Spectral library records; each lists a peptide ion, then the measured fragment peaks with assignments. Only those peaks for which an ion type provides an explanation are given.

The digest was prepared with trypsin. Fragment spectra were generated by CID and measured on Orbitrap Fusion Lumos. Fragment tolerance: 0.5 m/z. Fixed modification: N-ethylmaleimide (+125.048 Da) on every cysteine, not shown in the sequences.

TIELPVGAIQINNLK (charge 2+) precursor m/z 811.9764
344.21  16% [b3]
429.12  7% [a4]
457.05  13% [b4]
488.15  11% [y4]
583.61  21% [y11++]
601.02  11% [y5]
640.26  15% [y12++]
704.65  18% [y13++]
729.28  23% [y6]
802.85  17% [precursor-H2O++]
842.29  8% [y7]
876.22  8% [b9-H2O]
894.15  9% [b9]
970.22  14% [y9]
1022.22  9% [b10]
1135.41  8% [b11]
1166.65  100% [y11]
1476.49  7% [b14]
Estimated probability: 99%

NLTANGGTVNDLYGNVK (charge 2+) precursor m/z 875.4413
382.08  23% [b4-H2O]
417.18  35% [y4]
570.99  25% [b6]
580.09  42% [y5]
693.23  36% [y6]
694.09  19% [y6 isotope]
729.06  20% [b8]
761.64  87% [y15++]
808.16  26% [y7]
810.35  33% [b9-H2O]
866.41  90% [precursor-H2O++]
922.18  100% [y8]
1021.33  42% [y9]
1179.56  35% [y11]
1236.63  80% [y12]
1350.52  59% [y13]
1421.54  39% [y14]
Estimated probability: 99%

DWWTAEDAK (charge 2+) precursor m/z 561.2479
274.01  11% [a2]
284.03  17% [b2-H2O]
302.06  33% [b2]
333.07  4% [y3]
410.42  11% [y7++]
462.07  8% [y4]
470.05  3% [b3-H2O]
488.03  14% [b3]
533.16  12% [y5]
552.05  43% [precursor-H2O++]
589.02  10% [b4]
634.13  36% [y6]
660.02  3% [b5]
789.20  4% [b6]
802.29  3% [y7-H2O]
820.21  100% [y7]
904.10  3% [b7]
975.12  5% [b8]
Estimated probability: 99%

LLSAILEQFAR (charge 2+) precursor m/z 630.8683
246.09  12% [y2]
367.18  22% [b4-H2O]
385.19  20% [b4]
393.16  25% [y3]
470.12  12% [a5]
480.18  10% [b5-H2O]
498.19  40% [b5]
517.63  17% [y9++]
521.00  35% [y4]
611.19  44% [b6]
621.65  62% [precursor-H2O++]
650.08  62% [y5]
740.16  21% [b7]
763.14  100% [y6]
868.29  17% [b8]
876.32  23% [y7]
947.25  14% [y8]
1015.37  22% [b9]
1034.39  77% [y9]
1086.43  25% [b10]
Estimated probability: 99%